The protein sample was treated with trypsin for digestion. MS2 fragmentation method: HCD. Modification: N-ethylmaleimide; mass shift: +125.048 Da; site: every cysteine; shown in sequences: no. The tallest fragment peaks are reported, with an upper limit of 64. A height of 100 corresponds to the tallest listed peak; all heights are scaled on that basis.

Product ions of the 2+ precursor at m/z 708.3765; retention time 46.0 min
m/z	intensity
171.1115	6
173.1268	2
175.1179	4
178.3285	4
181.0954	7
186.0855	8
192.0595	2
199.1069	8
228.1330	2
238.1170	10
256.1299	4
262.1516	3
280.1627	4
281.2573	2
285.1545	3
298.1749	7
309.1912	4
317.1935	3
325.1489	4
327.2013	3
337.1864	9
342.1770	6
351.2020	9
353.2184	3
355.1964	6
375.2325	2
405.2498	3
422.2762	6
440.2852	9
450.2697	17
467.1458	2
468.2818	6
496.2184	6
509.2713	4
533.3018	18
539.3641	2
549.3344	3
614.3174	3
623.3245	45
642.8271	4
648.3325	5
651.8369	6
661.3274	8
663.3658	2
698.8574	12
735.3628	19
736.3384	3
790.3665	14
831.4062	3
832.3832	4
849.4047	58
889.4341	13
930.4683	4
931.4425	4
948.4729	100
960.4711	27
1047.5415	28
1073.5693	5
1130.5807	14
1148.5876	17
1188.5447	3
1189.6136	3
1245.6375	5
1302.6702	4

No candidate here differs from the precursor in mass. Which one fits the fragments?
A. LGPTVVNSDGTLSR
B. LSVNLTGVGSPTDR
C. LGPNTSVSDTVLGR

Candidate A, LGPTVVNSDGTLSR. Matched b and y ions stand at 16 for A, 4 for B and 7 for C.

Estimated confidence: 0.99
Fragment annotation: b2 at 171.1115, y1 at 175.1179, internal PT-18 at 181.0954, internal PT at 199.1069, internal GPT-18 at 238.1170, internal GPT at 256.1299, y2 at 262.1516, internal PTV-18 at 280.1627, internal PTV at 298.1749, b4-18 at 351.2020, internal GPTV at 355.1964, y3 at 375.2325, a5 at 440.2852, b5-18 at 450.2697, b5 at 468.2818, y5 at 533.3018, b6-18 at 549.3344, y12-18^2+ at 614.3174, y12^2+ at 623.3245, y13-18^2+ at 642.8271, y6 at 648.3325, y13^2+ at 651.8369, y7 at 735.3628, y8-18 at 831.4062, y8-17 at 832.3832, y8 at 849.4047, y9-18 at 930.4683, y9-17 at 931.4425, y9 at 948.4729, y10 at 1047.5415, y11-18 at 1130.5807, y11 at 1148.5876, y12 at 1245.6375, y13 at 1302.6702
Probable second peptide in the scan: ANVGIAVEGATDAAR (2+), giving b2 at 186.0855, b3 at 285.1545, y3 at 317.1935, b4 at 342.1770, y7 at 661.3274, y8 at 790.3665, y9 at 889.4341, y10 at 960.4711